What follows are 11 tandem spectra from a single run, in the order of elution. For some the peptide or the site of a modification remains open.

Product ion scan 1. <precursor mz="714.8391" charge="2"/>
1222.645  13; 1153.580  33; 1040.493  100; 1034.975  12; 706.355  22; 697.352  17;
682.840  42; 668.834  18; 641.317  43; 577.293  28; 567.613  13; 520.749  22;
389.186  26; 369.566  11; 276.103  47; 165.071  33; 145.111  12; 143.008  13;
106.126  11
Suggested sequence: unidentified
Neutral mass: 1427.664 Da

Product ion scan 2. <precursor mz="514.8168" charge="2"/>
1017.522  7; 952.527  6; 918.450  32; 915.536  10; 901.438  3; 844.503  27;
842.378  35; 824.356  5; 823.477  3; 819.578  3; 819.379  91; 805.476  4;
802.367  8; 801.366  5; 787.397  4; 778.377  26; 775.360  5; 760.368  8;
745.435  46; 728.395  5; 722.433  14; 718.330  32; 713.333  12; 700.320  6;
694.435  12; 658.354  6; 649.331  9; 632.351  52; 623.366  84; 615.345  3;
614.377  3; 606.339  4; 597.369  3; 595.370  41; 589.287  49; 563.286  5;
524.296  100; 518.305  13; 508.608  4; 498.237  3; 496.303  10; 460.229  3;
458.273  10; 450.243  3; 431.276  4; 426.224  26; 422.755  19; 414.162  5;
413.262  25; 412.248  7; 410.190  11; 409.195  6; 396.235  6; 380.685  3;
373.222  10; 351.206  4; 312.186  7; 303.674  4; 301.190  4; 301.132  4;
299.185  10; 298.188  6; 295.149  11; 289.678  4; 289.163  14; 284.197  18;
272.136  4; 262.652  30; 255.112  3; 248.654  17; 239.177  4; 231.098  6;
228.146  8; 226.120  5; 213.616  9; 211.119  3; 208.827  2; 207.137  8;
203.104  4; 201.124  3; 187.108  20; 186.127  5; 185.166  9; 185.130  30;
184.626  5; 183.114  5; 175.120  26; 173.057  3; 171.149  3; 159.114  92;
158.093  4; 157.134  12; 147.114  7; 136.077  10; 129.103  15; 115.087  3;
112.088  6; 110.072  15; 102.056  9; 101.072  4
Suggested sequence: LAVLQSKNR
Probability correct: 85%
Other possibilities: none found
Molecular formula: C44H81N15O13
Precursor error: +5.1 ppm
Neutral mass: 1027.619 Da
Annotation: Q immonium = 101.072, R-NH3 immonium = 112.088, a2 = 157.134, y1-NH3 = 158.093, y1 = 175.120, b2 = 185.130, y2-NH3 = 272.136, b3 = 284.197, y2 = 289.163, y6 2+ = 373.222, y7 2+ = 422.755, y8 2+ = 458.273, y5 = 632.351, y6 = 745.435, y7 = 844.503, y8 = 915.536
Apparently also in the isolation window: ARAPQVVTEYHNR, 3+, precursor 514.27. Ions: b2 = 228.146, b3 = 299.185, b4 = 396.235, y3 = 426.224, b5 = 524.296, y4 = 589.287, b6 = 623.366, y5 = 718.330, b7 = 722.433, y6 = 819.379, b8 = 823.477, y7 = 918.450, b9 = 952.527

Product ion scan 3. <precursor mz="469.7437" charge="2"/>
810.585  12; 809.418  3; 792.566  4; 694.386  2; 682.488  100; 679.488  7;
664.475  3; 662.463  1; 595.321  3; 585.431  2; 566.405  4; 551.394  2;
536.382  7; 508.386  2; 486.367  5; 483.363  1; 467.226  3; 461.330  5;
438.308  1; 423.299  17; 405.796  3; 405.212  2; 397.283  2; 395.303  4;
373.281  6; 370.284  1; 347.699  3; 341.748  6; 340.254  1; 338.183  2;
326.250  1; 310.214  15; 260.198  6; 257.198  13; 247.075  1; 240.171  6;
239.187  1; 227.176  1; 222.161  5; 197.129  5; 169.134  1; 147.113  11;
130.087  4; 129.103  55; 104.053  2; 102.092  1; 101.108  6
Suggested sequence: not identified
Neutral mass: 937.473 Da
Part of the spectrum fits: KKPVIILK, 2+, precursor 469.84. Ions: y1 = 147.113, b2 = 257.198, y2 = 260.198, y3 = 373.281, y4 = 486.367, b5 = 566.405, y5 = 585.431, b6 = 679.488, y6 = 682.488, b7 = 792.566, y7 = 810.585

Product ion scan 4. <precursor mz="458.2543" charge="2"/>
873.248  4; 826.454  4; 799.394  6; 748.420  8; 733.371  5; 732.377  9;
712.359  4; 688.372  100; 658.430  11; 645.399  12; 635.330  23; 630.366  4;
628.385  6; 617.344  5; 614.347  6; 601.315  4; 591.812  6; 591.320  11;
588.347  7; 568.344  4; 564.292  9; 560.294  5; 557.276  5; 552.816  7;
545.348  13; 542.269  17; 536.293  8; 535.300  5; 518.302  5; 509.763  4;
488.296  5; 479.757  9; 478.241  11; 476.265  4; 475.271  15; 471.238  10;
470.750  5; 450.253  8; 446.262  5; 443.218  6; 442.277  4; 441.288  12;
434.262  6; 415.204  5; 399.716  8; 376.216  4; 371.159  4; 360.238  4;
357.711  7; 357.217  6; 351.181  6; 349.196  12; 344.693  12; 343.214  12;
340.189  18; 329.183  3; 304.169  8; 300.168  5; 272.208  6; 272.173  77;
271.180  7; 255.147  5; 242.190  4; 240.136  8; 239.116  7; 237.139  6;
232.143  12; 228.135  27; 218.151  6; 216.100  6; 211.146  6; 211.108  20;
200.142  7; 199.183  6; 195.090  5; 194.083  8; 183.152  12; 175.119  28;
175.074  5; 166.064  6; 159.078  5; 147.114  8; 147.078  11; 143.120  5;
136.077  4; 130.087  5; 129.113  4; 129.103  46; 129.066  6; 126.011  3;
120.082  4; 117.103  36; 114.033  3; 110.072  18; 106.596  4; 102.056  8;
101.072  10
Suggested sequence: VQPLEMAK
Probability correct: 95%
Other possibilities: none found
Molecular formula: C40H70N10O12S
Precursor error: +4.9 ppm
Neutral mass: 914.494 Da
Annotation: Q immonium = 101.072, E immonium = 102.056, y1-H2O = 129.103, y1-NH3 = 130.087, y1 = 147.114, a2 = 200.142, b2-NH3 = 211.108, y2 = 218.151, b2 = 228.135, int PLE = 340.189, y6 2+ = 344.693, y3 = 349.196, y7-H2O 2+ = 399.716, y4 = 478.241, int PLEMA = 542.269, y5 = 591.320, y6 = 688.372, y7-NH3 = 799.394

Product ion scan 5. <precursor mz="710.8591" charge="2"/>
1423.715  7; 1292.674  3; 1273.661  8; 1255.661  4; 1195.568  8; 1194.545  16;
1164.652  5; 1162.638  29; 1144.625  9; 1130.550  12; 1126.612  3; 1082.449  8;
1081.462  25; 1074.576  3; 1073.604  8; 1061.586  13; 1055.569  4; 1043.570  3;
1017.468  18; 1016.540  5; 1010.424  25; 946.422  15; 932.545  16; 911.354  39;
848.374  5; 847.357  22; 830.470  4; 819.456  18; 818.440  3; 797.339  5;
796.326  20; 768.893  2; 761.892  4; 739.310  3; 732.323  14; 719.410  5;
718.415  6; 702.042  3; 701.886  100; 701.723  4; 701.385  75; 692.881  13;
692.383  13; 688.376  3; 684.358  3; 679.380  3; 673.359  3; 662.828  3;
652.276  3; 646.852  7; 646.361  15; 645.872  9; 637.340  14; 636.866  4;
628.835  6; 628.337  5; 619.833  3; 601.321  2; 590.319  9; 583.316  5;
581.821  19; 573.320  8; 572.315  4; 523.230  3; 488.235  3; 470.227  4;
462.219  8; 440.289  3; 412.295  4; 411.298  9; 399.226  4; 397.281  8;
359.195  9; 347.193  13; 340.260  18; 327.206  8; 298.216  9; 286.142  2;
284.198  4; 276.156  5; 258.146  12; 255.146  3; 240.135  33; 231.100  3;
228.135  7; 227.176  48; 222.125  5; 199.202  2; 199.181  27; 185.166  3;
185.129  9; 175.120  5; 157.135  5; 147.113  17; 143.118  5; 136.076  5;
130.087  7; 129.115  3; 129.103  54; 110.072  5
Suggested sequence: unidentified
Neutral mass: 1419.704 Da

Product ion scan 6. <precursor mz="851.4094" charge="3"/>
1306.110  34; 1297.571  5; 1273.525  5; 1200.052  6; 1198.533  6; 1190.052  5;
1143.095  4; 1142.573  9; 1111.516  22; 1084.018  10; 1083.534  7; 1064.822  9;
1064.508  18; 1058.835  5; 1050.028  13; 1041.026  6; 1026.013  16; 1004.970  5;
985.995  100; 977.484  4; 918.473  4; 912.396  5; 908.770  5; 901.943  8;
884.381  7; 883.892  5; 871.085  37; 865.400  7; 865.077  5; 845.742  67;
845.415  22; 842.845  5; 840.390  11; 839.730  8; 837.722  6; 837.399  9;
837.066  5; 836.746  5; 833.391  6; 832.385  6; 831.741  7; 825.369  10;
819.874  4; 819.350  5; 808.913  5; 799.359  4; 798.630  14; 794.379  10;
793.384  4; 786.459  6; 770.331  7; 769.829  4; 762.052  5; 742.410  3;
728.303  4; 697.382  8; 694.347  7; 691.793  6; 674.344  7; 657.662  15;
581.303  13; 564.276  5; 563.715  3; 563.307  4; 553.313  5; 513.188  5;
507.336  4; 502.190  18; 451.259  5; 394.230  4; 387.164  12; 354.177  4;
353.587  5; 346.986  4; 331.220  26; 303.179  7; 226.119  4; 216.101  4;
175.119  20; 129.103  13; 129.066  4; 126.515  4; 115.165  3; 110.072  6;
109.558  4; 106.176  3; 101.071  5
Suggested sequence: RDDDATHSPMFHQVEGLAVDRR
Probability correct: 90%
Other possibilities: none found
Molecular formula: C106H166N36O36S
Precursor error: +3.0 ppm
Neutral mass: 2551.206 Da
Annotation: Q immonium = 101.071, H immonium = 110.072, y1 = 175.119, y2 = 331.220, b3 = 387.164, b4 = 502.190, y10-NH3 2+ = 563.307, b13 2+ = 769.829, b13 2+ iso1 = 770.331, y7 = 786.459, b14 2+ = 819.350, prec-H2O 3+ = 845.415, prec-NH3 3+ = 845.742, b15 2+ = 883.892, b16 2+ = 912.396, y18 2+ = 1026.013, y19 2+ = 1083.534, b20 2+ = 1111.516, y21-NH3 2+ = 1190.052, b11 = 1273.525

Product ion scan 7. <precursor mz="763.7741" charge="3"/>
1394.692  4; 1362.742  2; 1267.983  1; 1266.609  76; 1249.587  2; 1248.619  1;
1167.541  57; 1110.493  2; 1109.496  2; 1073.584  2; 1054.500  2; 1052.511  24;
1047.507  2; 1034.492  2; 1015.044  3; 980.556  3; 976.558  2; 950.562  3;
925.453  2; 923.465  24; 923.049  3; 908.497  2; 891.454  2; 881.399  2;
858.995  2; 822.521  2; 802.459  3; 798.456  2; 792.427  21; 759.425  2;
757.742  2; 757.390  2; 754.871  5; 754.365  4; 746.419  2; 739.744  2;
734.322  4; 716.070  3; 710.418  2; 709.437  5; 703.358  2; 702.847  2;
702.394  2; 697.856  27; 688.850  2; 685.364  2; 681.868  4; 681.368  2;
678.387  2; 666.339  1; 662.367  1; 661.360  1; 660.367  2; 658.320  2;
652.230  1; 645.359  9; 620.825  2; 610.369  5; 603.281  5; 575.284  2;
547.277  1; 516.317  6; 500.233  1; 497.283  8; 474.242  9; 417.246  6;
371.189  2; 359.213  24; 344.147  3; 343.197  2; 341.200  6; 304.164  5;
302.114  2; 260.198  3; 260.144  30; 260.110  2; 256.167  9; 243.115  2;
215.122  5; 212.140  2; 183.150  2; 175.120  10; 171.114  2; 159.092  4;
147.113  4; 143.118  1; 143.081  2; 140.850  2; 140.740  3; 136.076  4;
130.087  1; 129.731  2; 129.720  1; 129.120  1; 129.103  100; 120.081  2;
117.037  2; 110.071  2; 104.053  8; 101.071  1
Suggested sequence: unknown
Neutral mass: 2288.300 Da
Part of the spectrum fits: MKVDEMFEVIER, 2+, precursor 763.37. Ions: y1 = 175.120, b2 = 260.144, y2 = 304.164, b3 = 359.213, y3 = 417.246, y4 = 516.317, b5 = 603.281, y5 = 645.359, b6 = 734.322, y6 = 792.427, y7 = 923.465, y8 = 1052.511, b9 = 1109.496, y9 = 1167.541, y10 = 1266.609, y11 = 1394.692

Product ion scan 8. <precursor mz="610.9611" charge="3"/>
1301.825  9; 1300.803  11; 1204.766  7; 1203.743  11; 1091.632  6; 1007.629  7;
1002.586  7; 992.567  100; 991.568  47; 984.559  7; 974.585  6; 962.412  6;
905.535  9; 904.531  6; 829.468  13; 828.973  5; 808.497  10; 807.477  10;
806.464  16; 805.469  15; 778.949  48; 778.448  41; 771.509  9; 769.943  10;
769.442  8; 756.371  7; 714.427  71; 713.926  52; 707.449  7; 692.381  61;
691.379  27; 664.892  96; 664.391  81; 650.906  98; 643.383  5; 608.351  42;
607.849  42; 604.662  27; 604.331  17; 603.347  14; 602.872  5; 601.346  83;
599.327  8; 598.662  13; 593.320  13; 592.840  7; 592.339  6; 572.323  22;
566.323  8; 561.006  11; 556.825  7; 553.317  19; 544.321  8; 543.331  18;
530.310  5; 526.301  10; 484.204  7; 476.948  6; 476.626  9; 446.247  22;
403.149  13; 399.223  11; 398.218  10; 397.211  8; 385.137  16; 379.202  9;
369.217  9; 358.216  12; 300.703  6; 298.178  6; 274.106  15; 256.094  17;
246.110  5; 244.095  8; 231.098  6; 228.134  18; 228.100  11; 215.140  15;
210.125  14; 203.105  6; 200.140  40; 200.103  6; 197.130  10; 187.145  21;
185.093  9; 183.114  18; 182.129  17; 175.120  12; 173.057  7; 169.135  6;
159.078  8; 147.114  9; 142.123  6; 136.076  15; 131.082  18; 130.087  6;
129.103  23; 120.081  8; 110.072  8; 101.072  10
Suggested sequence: unknown
Neutral mass: 1829.861 Da

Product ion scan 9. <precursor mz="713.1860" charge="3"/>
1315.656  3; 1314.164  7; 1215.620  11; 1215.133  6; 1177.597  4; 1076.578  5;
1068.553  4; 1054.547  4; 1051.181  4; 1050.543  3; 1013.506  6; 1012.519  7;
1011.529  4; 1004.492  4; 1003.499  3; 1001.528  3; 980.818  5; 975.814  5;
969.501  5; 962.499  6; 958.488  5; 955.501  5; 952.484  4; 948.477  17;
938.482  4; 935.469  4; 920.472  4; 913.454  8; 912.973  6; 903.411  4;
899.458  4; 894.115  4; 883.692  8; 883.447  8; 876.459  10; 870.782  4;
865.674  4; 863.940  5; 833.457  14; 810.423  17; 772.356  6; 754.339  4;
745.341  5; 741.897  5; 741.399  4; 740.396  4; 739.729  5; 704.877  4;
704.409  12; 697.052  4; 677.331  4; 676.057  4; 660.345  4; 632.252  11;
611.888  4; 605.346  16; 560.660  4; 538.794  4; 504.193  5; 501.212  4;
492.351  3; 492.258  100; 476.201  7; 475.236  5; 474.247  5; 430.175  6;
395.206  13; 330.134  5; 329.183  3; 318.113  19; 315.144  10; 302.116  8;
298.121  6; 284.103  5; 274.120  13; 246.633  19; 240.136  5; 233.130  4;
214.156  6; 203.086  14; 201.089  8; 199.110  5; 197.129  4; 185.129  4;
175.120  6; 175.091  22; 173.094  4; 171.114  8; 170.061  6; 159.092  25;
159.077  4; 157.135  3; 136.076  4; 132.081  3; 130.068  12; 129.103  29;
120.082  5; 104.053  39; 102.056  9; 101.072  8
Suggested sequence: unassigned
Neutral mass: 2136.536 Da

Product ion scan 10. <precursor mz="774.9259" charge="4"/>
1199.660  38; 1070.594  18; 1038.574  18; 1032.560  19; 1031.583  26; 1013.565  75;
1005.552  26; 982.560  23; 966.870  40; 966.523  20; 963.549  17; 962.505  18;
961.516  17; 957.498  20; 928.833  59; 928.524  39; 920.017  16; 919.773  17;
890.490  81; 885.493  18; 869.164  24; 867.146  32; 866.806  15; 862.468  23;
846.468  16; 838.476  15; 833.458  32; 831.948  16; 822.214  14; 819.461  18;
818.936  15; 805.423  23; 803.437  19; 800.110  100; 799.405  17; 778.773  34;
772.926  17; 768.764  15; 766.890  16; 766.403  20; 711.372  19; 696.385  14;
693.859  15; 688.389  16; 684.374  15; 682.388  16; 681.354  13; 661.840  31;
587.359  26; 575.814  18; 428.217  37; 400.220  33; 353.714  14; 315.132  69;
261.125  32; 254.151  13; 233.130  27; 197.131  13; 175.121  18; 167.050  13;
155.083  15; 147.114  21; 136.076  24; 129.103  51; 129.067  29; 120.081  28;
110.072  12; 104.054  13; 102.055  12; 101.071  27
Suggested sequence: AGADIATVPYKVLM[+15.9949]QMLKHPLTDIGIER
Probability correct: 55%
Other possibilities: AGADIATVPYKVLMQM[+15.9949]LKHPLTDIGIER 35%
The fragments leave the site open.
Neutral mass: 3095.674 Da
Annotation (first sequence): a2 = 101.071, E immonium = 102.055, M immonium = 104.054, H immonium = 110.072, b2 = 129.067, Y immonium = 136.076, y1 = 175.121, int VP = 197.131, int PY-CO = 233.130, int PY = 261.125, b4 = 315.132, y3-NH3 = 400.220, b5 = 428.217, y10 2+ = 575.814, y5 = 587.359, b8-H2O = 681.354, y6-H2O = 684.374, y20 3+ = 800.110, y7 = 803.437, y22 3+ = 866.806, y22 3+ iso1 = 867.146, y23 3+ = 890.490, y25 3+ = 966.523, y17 2+ = 1005.552, y9 = 1013.565, y20 2+ = 1199.660

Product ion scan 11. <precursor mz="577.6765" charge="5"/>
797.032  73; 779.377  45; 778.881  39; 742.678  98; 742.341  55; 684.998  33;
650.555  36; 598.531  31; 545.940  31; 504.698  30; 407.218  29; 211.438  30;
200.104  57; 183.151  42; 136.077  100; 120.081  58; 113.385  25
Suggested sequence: AQSPIYGDDMLHFIVEHFDHDLER
Probability correct: 60%
Other possibilities: none found
Neutral mass: 2883.346 Da
Annotation: F immonium = 120.081, Y immonium = 136.077, b2 = 200.104, y16 3+ = 684.998, y18 3+ = 742.341, y18 3+ iso1 = 742.678, y12 2+ = 778.881, y12 2+ iso1 = 779.377

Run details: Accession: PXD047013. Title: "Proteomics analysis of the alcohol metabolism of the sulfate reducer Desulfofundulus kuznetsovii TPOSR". Material from Desulfofundulus sp. TPOSR was analysed. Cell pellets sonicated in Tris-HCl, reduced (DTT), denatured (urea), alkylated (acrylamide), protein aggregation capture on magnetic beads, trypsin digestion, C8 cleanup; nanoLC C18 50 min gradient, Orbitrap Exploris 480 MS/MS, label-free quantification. Digestion was done with trypsin. MS2 spectra: HCD, acquired on Orbitrap Exploris 480.